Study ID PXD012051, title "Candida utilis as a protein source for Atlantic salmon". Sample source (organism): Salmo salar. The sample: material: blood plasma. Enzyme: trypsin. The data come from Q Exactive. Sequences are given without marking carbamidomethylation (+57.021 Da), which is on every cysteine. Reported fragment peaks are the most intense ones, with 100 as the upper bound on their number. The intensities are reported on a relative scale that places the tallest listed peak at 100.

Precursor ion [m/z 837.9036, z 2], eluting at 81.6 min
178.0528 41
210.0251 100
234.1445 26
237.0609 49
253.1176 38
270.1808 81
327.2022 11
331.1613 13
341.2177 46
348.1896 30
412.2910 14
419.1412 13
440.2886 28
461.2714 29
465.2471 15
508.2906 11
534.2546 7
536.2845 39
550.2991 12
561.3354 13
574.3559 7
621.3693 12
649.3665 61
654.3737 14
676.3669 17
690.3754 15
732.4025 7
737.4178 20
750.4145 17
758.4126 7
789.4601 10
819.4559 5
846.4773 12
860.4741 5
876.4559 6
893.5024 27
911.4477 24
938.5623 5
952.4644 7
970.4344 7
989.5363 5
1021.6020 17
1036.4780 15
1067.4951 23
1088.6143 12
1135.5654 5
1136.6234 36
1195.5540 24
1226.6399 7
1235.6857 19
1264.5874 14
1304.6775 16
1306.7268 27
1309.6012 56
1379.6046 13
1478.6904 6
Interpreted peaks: 253.1176 is y2 | 465.2471 is b4 | 536.2845 is b5 | 649.3665 is b6 | 750.4145 is b7 | 952.4644 is b9 | 1067.4951 is b10 | 534.2546 is b10^2 | 1195.5540 is b12 | 1309.6012 is b13 | 348.1896 is y3-H2O | 732.4025 is b7-H2O | 508.2906 is a5 | 621.3693 is a6 | 419.1412 is int. TSDD
Peptide candidates:
1. VHLDAITSDDAGNIYA, probability 0.99
PTMs: none
Chemical formula: C72H111N19O27
Error: +1.8 ppm
Intensity explained: 30%
Bonds covered: 9 of 15
Source protein: Hemopexin (hpxa, A0A1S3PQV6)
Protein positions: 262-277
Precursor neutral mass: 1673.793 Da
Residues whose order the peaks leave open: V1-D4, S8-D9, A11-G12, Y15-A16